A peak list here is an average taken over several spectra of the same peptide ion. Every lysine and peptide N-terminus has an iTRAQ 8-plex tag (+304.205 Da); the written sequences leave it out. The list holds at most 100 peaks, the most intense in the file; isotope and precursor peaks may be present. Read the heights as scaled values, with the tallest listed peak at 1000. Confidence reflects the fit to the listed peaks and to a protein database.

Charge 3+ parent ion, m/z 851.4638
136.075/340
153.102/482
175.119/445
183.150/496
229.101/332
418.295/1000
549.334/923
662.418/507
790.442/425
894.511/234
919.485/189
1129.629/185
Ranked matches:
1) IMLYSPVPMSPLESLASSAVR (prob. 0.90)
Theoretical neutral mass: 2551.3697 Da
Intensity explained: 82%
Bonds covered: 7 of 20
Residues the ladder does not order: Y4-S10, P11-L12, S14-V20
Identified fragments: b1 (418.295), b2 (549.334), b3 (662.418), y1 (175.119), y8 (790.442), imm Y (136.075), int(PM) (229.101), b5-H2O (894.511), y9 (919.485), y11 (1129.629)

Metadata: Species sampled: Arabidopsis thaliana. The fragmentation method was HCD.